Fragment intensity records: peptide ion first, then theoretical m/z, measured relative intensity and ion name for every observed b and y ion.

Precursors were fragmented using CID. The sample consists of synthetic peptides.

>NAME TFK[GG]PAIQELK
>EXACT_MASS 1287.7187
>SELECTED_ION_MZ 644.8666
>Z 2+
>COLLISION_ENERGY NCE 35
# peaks
[249.1234,20] = b(2)
[260.1969,20] = y(2)
[389.2395,10] = y(3)
[491.2613,709] = b(3)
[517.2980,60] = y(4)
[520.8086,829] = y(8)^2
[571.8138,10] = b(9)^2
[588.3140,120] = b(4)
[594.3428,50] = y(9)^2
[630.3821,20] = y(5)
[701.4192,20] = y(6)
[772.4352,50] = b(6)
[798.4720,999] = y(7)
[900.4938,20] = b(7)
[1029.5364,40] = b(8)
[1040.6099,80] = y(8)
[1142.6205,20] = b(9)

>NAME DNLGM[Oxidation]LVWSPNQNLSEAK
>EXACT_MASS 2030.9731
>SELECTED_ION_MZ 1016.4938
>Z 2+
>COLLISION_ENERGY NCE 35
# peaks
[400.1827,10] = b(4)
[434.2245,30] = y(4)
[500.7565,20] = y(9)^2
[547.2181,30] = b(5)
[660.3021,70] = b(6)
[661.3515,50] = y(6)
[759.3705,180] = b(7)
[789.4101,20] = y(7)
[816.9061,20] = y(14)^2
[845.4169,70] = y(15)^2
[901.9589,80] = y(16)^2
[903.4531,50] = y(8)
[945.4499,230] = b(8)
[958.9803,40] = y(17)^2
[1000.5058,490] = y(9)
[1032.4819,70] = b(9)
[1087.5378,949] = y(10)
[1129.5347,10] = b(10)
[1273.6172,999] = y(11)
[1371.6361,20] = b(12)
[1372.6855,190] = y(12)
[1485.6791,100] = b(13)
[1598.7632,40] = b(14)
[1685.7952,10] = b(15)
[1814.8378,20] = b(16)
[1885.8749,20] = b(17)

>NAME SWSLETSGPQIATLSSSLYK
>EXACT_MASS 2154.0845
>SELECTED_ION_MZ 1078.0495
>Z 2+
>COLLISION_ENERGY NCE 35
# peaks
[310.1761,30] = y(2)
[361.1506,20] = b(3)
[423.2602,30] = y(3)
[474.2347,20] = b(4)
[510.2922,90] = y(4)
[597.3243,130] = y(5)
[603.2773,100] = b(5)
[684.3563,669] = y(6)
[704.3250,60] = b(6)
[776.9145,10] = y(15)^2
[791.3570,90] = b(7)
[797.4404,230] = y(7)
[841.4358,10] = y(16)^2
[848.3785,120] = b(8)
[897.9778,100] = y(17)^2
[898.4880,589] = y(8)
[941.4938,250] = y(18)^2
[945.4312,10] = b(9)
[969.5251,999] = y(9)
[1034.5334,30] = y(19)^2
[1082.6093,60] = y(10)
[1186.5739,270] = b(11)
[1210.6677,20] = y(11)
[1257.6110,140] = b(12)
[1307.7206,699] = y(12)
[1358.6587,50] = b(13)
[1364.7421,989] = y(13)
[1451.7740,539] = y(14)
[1471.7427,160] = b(14)
[1552.8217,519] = y(15)
[1558.7748,40] = b(15)
[1645.8068,30] = b(16)
[1681.8643,150] = y(16)
[1732.8389,20] = b(17)
[1794.9484,20] = y(17)
[1845.9229,40] = b(18)

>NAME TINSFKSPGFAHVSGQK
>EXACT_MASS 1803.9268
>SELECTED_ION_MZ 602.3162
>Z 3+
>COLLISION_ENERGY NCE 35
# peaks
[215.1390,30] = b(2)
[259.6503,20] = y(5)^2
[328.1797,50] = y(6)^2
[329.1819,20] = b(3)
[332.1928,20] = y(3)
[363.6983,30] = y(7)^2
[416.2140,20] = b(4)
[419.2249,90] = y(4)
[437.2325,20] = y(8)^2
[438.2347,20] = b(8)^2
[465.7432,10] = y(9)^2
[514.2696,80] = y(10)^2
[518.2933,150] = y(5)
[540.2797,50] = b(10)^2
[557.7856,160] = y(11)^2
[563.2824,30] = b(5)
[575.7982,50] = b(11)^2
[621.8331,140] = y(12)^2
[644.3276,110] = b(12)^2
[655.3522,140] = y(6)
[691.3774,20] = b(6)
[693.8619,100] = b(13)^2
[695.3673,120] = y(13)^2
[726.3893,50] = y(7)
[737.3779,40] = b(14)^2
[738.8834,190] = y(14)^2
[765.8886,30] = b(15)^2
[778.4094,80] = b(7)
[795.9048,999] = y(15)^2
[829.9179,110] = b(16)^2
[873.4577,20] = y(8)
[930.4792,20] = y(9)
[932.4836,20] = b(9)
[1027.5320,70] = y(10)
[1079.5520,20] = b(10)
[1114.5640,40] = y(11)
[1150.5891,30] = b(11)

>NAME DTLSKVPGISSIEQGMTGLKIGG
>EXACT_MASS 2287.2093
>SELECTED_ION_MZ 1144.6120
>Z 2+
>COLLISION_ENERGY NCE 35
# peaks
[374.2398,10] = y(4)
[417.1980,50] = b(4)
[544.3453,10] = y(6)
[545.2930,50] = b(5)
[644.3614,270] = b(6)
[645.3930,70] = y(7)
[728.3881,10] = b(14)^2
[741.4141,10] = b(7)
[756.8989,10] = b(15)^2
[774.4085,10] = y(16)^2
[776.4335,20] = y(8)
[798.4356,20] = b(8)
[822.9349,30] = y(17)^2
[833.4550,40] = y(9)
[872.9429,20] = b(17)^2
[911.5197,80] = b(9)
[936.5166,30] = y(19)^2
[957.9957,20] = b(19)^2
[961.5135,30] = y(10)
[980.0326,50] = y(20)^2
[998.5517,50] = b(10)
[1022.0432,30] = b(20)^2
[1036.5746,20] = y(21)^2
[1078.5852,180] = b(21)^2
[1085.5837,20] = b(11)
[1087.0985,240] = y(22)^2
[1090.5562,80] = y(11)
[1107.0959,100] = b(22)^2
[1198.6677,40] = b(12)
[1203.6401,30] = y(12)
[1290.6722,50] = y(13)
[1327.7103,40] = b(13)
[1377.7042,150] = y(14)
[1455.7689,30] = b(14)
[1490.7883,20] = y(15)
[1512.7904,80] = b(15)
[1547.8098,40] = y(16)
[1643.8309,30] = b(16)
[1644.8625,999] = y(17)
[1743.9309,120] = y(18)
[1744.8785,70] = b(17)
[1801.9000,10] = b(18)
[1914.9841,30] = b(19)